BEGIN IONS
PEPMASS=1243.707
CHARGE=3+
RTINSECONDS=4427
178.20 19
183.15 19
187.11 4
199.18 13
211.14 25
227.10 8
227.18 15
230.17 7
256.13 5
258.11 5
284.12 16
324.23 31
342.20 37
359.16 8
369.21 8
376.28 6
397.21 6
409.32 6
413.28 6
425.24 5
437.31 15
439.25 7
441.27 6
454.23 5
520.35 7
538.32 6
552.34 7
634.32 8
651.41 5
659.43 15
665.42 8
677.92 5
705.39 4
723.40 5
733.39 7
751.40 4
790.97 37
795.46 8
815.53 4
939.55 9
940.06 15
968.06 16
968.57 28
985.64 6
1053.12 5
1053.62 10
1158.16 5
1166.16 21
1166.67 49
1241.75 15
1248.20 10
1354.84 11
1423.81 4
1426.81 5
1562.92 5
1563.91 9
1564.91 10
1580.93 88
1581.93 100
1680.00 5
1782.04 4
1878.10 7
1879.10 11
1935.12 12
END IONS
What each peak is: 183.15 (int PI-CO), 187.11 (int VS), 199.18 (a2), 211.14 (int PI), 227.10 (int PE), 227.18 (b2), 230.17 (intact tag), 256.13 (int GPT), 258.11 (int EQ), 284.12 (int PEG), 324.23 (int PIL), 342.20 (b3), 359.16 (int TEQ), 369.21 (int LGPT), 376.28 (y1), 397.21 (int PEGL), 413.28 (a4), 425.24 (int LDVP), 437.31 (int PILL), 439.25 (int VPEL), 441.27 (b4), 454.23 (int PEGLG), 538.32 (b5), 651.41 (b6), 659.43 (y4), 677.92 (y11^2), 790.97 (y13^2), 815.53 (y5), 939.55 (y16^2), 940.06 (y16^2 iso1), 968.06 (y17^2), 968.57 (y17^2 iso1), 985.64 (y7), 1053.12 (y19^2), 1053.62 (y19^2 iso1), 1166.16 (y21^2), 1166.67 (y21^2 iso1), 1241.75 (y10), 1354.84 (y11), 1562.92 (y13-H2O), 1563.91 (y13-NH3), 1564.91 (y13-NH3 iso1), 1580.93 (y13), 1581.93 (y13 iso1), 1680.00 (y14), 1878.10 (y16), 1879.10 (y16 iso1), 1935.12 (y17)
ID: LLDVPILLTEQYPEGLGPTVPELGAQGIRPVSK[+229.1629] (99%)
Molecular formula: C168[13C]4H283N40[15N]O50 | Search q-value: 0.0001 | Organism: Mus musculus | Neutral mass: 3728.099 Da

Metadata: Taxonomy: Mus musculus. Recorded for this sample: run type: fraction series; material: liver; genotype: Hlcs floxed; time: 24 h fasted; tmt mix: eGFP-injected control and iCre-injected Hlcs liver knockout; fraction: 7. Digestion enzyme: trypsin. How were the spectra acquired? On Orbitrap Fusion Lumos, using HCD.